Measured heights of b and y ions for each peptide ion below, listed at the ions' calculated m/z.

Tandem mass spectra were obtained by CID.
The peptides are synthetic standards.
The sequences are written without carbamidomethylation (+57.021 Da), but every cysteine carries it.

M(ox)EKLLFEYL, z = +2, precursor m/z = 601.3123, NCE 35
277.085 3 b(2)
295.165 22 y(2)
316.178 1 b(5)^2
405.180 2 b(3)
424.208 5 y(3)
454.233 9 b(7)^2
518.264 5 b(4)
527.795 2 y(8)^2
535.765 100 b(8)^2
571.276 14 y(4)
631.348 14 b(5)
684.360 2 y(5)
778.417 15 b(6)
797.444 2 y(6)
907.459 43 b(7)
925.539 3 y(7)
1054.582 1 y(8)
1070.523 8 b(8)

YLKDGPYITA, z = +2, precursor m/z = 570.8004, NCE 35
191.103 29 y(2)
277.155 25 b(2)
289.153 1 b(5)^2
304.187 5 y(3)
405.250 17 b(3)
419.211 2 b(7)^2
467.250 1 y(4)
475.753 14 b(8)^2
489.269 1 y(9)^2
520.277 8 b(4)
526.277 66 b(9)^2
564.303 2 y(5)
577.298 3 b(5)
621.324 6 y(6)
674.351 9 b(6)
736.351 11 y(7)
837.414 22 b(7)
864.446 85 y(8)
950.498 100 b(8)
977.530 4 y(9)
1051.546 1 b(9)

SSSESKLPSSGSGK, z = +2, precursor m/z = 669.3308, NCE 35
204.134 1 y(2)
262.103 1 b(3)
291.166 2 y(3)
310.156 1 y(7)^2
348.188 2 y(4)
360.182 1 b(7)^2
366.698 1 y(8)^2
391.146 2 b(4)
430.745 1 y(9)^2
435.220 4 y(5)
452.225 1 b(9)^2
474.261 5 y(10)^2
478.178 4 b(5)
522.252 4 y(6)
524.251 1 b(11)^2
538.783 3 y(11)^2
582.299 25 y(12)^2
596.278 2 b(13)^2
606.273 10 b(6)
619.305 100 y(7)
625.815 7 y(13)^2
719.357 37 b(7)
732.389 41 y(8)
816.410 2 b(8)
860.484 13 y(9)
903.442 2 b(9)
947.516 25 y(10)
990.474 2 b(10)
1047.495 1 b(11)
1076.558 4 y(11)
1134.527 3 b(12)
1163.590 2 y(12)
1191.549 2 b(13)

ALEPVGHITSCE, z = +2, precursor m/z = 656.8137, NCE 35
185.128 1 b(2)
308.091 9 y(2)
314.171 12 b(3)
352.690 1 b(7)^2
395.123 14 y(3)
402.171 1 y(7)^2
409.232 1 b(8)^2
451.705 1 y(8)^2
459.756 1 b(9)^2
496.171 6 y(4)
500.232 24 y(9)^2
503.272 1 b(10)^2
510.292 5 b(5)
564.753 26 y(10)^2
567.314 3 b(6)
583.287 19 b(11)^2
609.255 6 y(5)
621.295 6 y(11)^2
704.373 4 b(7)
746.314 2 y(6)
803.335 15 y(7)
817.457 9 b(8)
902.404 2 y(8)
918.504 25 b(9)
999.456 100 y(9)
1005.536 12 b(10)
1128.499 8 y(10)
1165.567 5 b(11)
1241.583 1 y(11)

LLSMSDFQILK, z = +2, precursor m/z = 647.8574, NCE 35
227.175 14 b(2)
260.197 4 y(2)
314.207 7 b(3)
373.281 5 y(3)
382.221 1 y(6)^2
425.737 1 y(7)^2
445.248 2 b(4)
491.257 1 y(8)^2
501.340 3 y(4)
532.280 2 b(5)
534.773 10 y(9)^2
591.315 5 y(10)^2
763.435 10 y(6)
794.375 1 b(7)
850.467 33 y(7)
922.434 3 b(8)
981.507 13 y(8)
1035.518 6 b(9)
1068.539 100 y(9)
1148.602 8 b(10)
1181.623 1 y(10)

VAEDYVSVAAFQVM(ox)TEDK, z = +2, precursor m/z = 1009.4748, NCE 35
300.155 1 b(3)
391.182 1 y(3)
415.182 2 b(4)
492.230 6 y(4)
578.246 7 b(5)
578.271 7 y(10)^2
639.265 12 y(5)
671.321 1 y(12)^2
677.314 13 b(6)
738.334 19 y(6)
764.346 6 b(7)
802.387 1 y(14)^2
859.901 1 y(15)^2
863.415 14 b(8)
866.392 31 y(7)
924.422 3 y(16)^2
934.452 15 b(9)
959.941 1 y(17)^2
1013.461 2 y(8)
1084.498 55 y(9)
1152.557 9 b(11)
1155.535 100 y(10)
1254.604 16 y(11)
1280.616 9 b(12)
1341.635 52 y(12)
1379.684 8 b(13)
1440.704 10 y(13)
1526.720 8 b(14)
1603.767 2 y(14)
1627.767 2 b(15)
1756.810 4 b(16)
1847.837 1 y(16)
1871.837 3 b(17)

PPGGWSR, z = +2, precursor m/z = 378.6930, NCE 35
175.119 1 y(1)
195.113 3 b(2)
252.134 1 b(3)
253.130 1 y(4)^2
262.151 1 y(2)
281.640 1 y(5)^2
309.156 1 b(4)
330.167 100 y(6)^2
448.230 1 y(3)
495.235 2 b(5)
505.252 2 y(4)
562.273 17 y(5)
582.267 1 b(6)
659.326 42 y(6)

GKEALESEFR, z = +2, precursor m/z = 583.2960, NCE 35
175.119 2 y(1)
186.124 19 b(2)
250.147 1 b(5)^2
314.669 2 b(6)^2
315.166 18 b(3)
322.187 50 y(2)
334.156 1 y(5)^2
358.185 1 b(7)^2
386.203 17 b(4)
390.698 1 y(6)^2
422.706 1 b(8)^2
426.217 1 y(7)^2
451.230 9 y(3)
490.738 3 y(8)^2
496.240 1 b(9)^2
499.287 31 b(5)
538.262 52 y(4)
554.785 8 y(9)^2
628.330 16 b(6)
667.305 85 y(5)
715.362 5 b(7)
780.389 66 y(6)
844.405 27 b(8)
851.426 82 y(7)
980.468 100 y(8)
991.473 5 b(9)

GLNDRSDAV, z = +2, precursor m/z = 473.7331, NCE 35
171.113 18 b(2)
189.123 17 y(2)
274.145 3 y(5)^2
285.156 4 b(3)
304.150 3 y(3)
379.675 5 b(7)^2
388.680 29 y(7)^2
391.182 6 y(4)
400.183 5 b(4)
415.194 83 b(8)^2
547.283 7 y(5)
556.284 15 b(5)
643.316 9 b(6)
662.310 17 y(6)
758.343 46 b(7)
776.353 77 y(7)
829.380 100 b(8)

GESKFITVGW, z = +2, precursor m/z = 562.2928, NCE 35
187.071 6 b(2)
205.097 25 y(1)
262.119 84 y(2)
274.103 1 b(3)
275.137 1 b(5)^2
331.679 1 b(6)^2
361.187 19 y(3)
402.198 5 b(4)
425.745 1 y(7)^2
431.737 1 b(8)^2
460.248 7 b(9)^2
462.235 75 y(4)
469.261 4 y(8)^2
533.782 7 y(9)^2
549.267 9 b(5)
575.319 8 y(5)
662.351 92 b(6)
722.387 12 y(6)
763.398 25 b(7)
850.482 4 y(7)
862.467 100 b(8)
919.488 47 b(9)
937.514 21 y(8)

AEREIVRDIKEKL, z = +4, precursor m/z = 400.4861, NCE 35
132.102 1 y(1)
173.116 1 y(4)^3
179.098 1 b(3)^2
195.123 1 y(3)^2
201.087 1 b(2)
243.619 1 b(4)^2
249.153 1 y(6)^3
259.171 1 y(4)^2
260.197 1 y(2)
300.161 1 b(5)^2
301.187 1 y(7)^3
315.713 100 y(5)^2
323.842 1 b(8)^3
334.210 1 y(8)^3
357.188 1 b(3)
361.537 1 b(9)^3
371.905 2 y(9)^3
373.226 1 y(6)^2
389.239 4 y(3)
414.919 1 y(10)^3
427.746 1 b(7)^2
447.249 1 b(11)^3
451.277 1 y(7)^2
466.952 1 y(11)^3
489.947 5 b(12)^3
500.811 1 y(8)^2
509.967 1 y(12)^3
517.334 6 y(4)
541.801 1 b(9)^2
557.353 1 y(9)^2
599.315 1 b(5)
605.849 1 b(10)^2
621.874 1 y(10)^2
630.419 1 y(5)
670.370 1 b(11)^2
698.383 1 b(6)
745.445 1 y(6)
854.484 1 b(7)